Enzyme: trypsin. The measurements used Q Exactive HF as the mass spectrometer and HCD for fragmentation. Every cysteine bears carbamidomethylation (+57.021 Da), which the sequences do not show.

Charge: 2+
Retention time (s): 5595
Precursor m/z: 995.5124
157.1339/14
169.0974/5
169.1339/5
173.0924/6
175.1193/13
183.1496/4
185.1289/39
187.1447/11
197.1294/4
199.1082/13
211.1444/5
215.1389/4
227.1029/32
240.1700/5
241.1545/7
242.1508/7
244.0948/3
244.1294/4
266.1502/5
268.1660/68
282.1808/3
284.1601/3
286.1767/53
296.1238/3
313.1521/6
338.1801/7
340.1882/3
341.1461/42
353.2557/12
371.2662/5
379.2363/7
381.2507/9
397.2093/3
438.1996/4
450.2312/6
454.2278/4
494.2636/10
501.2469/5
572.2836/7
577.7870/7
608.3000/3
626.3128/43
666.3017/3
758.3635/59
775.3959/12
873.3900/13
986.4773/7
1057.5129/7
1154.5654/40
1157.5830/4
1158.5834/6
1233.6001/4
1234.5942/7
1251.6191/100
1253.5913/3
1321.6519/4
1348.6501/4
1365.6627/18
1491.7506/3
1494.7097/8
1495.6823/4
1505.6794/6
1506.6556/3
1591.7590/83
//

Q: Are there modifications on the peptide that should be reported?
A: Negative.

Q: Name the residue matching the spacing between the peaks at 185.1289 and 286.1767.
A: Here the gap is 101.0478, a match for threonine (T) with its residue mass of 101.0477.

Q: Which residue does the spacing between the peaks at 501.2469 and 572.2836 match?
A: The gap amounts to 71.0367; the matching residue is alanine (A) at residue mass 71.0371.

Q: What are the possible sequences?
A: LATLPENPPAIDWAYYR
How sure: secure, 99%

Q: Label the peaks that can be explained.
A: y(1) = 175.1193 | y(2) = 338.1801 | y(3) = 501.2469 | y(4) = 572.2836 | y(5) = 758.3635 | y(6) = 873.3900 | y(7) = 986.4773 | y(8) = 1057.5129 | y(9) = 1154.5654 | y(9) 2+ = 577.7870 | y(10) = 1251.6191 | y(10) 2+ = 626.3128 | y(11) = 1365.6627 | y(12) = 1494.7097 | y(13) = 1591.7590 | b(2) = 185.1289 | b(3) = 286.1767 | y(10)-H2O = 1233.6001 | y(10)-NH3 = 1234.5942 | b(3)-H2O = 268.1660 | b(4)-H2O = 381.2507 | a(2) = 157.1339 | internal-PA = 169.0974 | internal-AT = 173.0924 | internal-LP-CO = 183.1496 | internal-TL-CO = 187.1447 | internal-TL-H2O = 197.1294 | internal-PE-CO = 199.1082 | internal-LP = 211.1444 | internal-TL = 215.1389 | internal-PE = 227.1029 | internal-EN = 244.0948 | internal-PPA = 266.1502 | internal-PAI = 282.1808 | internal-LPE = 340.1882 | internal-PEN = 341.1461 | internal-PPAI = 379.2363 | internal-PAID = 397.2093 | internal-PENP = 438.1996 | internal-LPEN = 454.2278 | internal-PPAID = 494.2636

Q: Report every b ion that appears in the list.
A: b2 and b3.

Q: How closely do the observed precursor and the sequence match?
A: Theoretical m/z = 995.5071, thus error = +5.3 ppm.

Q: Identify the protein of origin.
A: ATP synthase subunit d, mitochondrial (ATP5PD, A0ABI8AKQ6), residues 42 to 58.

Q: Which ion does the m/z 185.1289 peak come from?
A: m/z 185.1289 corresponds to b(2), i.e. the first 2 residues (LA), charge 1+.